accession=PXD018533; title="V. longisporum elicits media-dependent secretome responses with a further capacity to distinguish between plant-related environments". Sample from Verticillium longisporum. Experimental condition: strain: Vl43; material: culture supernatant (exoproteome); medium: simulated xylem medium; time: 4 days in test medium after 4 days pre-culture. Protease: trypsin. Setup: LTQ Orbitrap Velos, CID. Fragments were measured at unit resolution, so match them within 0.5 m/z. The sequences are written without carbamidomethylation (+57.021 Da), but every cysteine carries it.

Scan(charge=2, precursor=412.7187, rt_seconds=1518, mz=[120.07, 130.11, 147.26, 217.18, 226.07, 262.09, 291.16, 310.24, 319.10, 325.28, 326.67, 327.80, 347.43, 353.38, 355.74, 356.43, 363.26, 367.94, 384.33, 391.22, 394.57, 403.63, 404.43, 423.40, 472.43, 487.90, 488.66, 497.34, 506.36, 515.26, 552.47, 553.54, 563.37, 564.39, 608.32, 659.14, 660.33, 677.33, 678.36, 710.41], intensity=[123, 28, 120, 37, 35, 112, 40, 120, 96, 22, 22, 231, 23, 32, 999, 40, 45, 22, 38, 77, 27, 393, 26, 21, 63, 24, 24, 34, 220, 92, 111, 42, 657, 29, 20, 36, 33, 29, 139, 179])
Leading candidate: GGFGPVYK [firm]
PTMs: none
Chemical formula: C40H57N9O10
Calculated mass: 823.4228 Da
Mass error: +0.0 ppm
Matched intensity: 78%
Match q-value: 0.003
Residues whose order the peaks leave open: P5-V6
Peak identities:
* 120.07 = imm(F)
* 130.11 = y(1)-NH3
* 147.26 = y(1)
* 262.09 = b(3)
* 291.16 = a(4)
* 310.24 = y(2)
* 319.10 = b(4)
* 355.74 = y(6) 2+
* 384.33 = y(7) 2+
* 391.22 = y(3)-H2O
* 403.63 = precursor-H2O 2+
* 497.34 = b(6)-H2O
* 506.36 = y(4)
* 515.26 = b(6)
* 563.37 = y(5)
* 564.39 = y(5) 13C
* 678.36 = b(7)
* 710.41 = y(6)